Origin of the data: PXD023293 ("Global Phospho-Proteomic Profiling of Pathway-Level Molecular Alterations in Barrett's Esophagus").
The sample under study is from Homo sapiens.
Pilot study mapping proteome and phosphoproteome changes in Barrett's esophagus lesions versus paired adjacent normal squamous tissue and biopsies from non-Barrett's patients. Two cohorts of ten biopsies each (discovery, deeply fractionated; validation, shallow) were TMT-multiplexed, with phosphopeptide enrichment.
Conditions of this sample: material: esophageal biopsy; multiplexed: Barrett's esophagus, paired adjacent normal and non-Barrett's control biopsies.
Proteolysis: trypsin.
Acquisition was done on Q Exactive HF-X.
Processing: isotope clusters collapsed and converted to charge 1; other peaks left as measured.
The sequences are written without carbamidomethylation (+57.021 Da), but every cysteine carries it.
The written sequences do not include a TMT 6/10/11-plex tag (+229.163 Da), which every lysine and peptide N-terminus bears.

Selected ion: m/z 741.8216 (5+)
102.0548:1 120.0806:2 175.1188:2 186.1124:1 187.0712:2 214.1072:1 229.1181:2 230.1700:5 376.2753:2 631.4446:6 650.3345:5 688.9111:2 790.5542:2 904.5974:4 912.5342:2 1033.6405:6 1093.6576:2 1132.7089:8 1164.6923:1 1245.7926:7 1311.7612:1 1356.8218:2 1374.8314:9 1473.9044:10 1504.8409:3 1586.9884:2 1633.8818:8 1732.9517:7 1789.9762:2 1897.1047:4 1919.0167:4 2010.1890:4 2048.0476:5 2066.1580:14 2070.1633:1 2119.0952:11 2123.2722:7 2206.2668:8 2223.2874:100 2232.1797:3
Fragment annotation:
b16: 2119.10
y9: 1473.90
y8: 1374.83
y6: 1132.71
b11: 1633.88
y7: 1245.79
b12: 1732.95
y5: 1033.64
b15: 2048.05
b4: 650.33
cleaved tag: 230.17
y4: 904.60
b14: 1919.02
b17: 2232.18
b10: 1504.84
b13: 1789.98
y10: 1586.99
y3: 790.55
y1: 376.28
y8-H2O: 1356.82
imm(F): 120.08
imm(E): 102.05
Plausible peptides:
1) SGFEPASLKEEVGEEAIVELVENGKK (prob. 99%)
Calculated monoisotopic mass: 3704.0695 Da
Mass error: +0.6 ppm
Cleavages seen: 16 of 25
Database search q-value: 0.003
Protein: Myosin-9 (MYH9, P35579)
Order taken from the database: S1-E4, P5-E10, G24-K25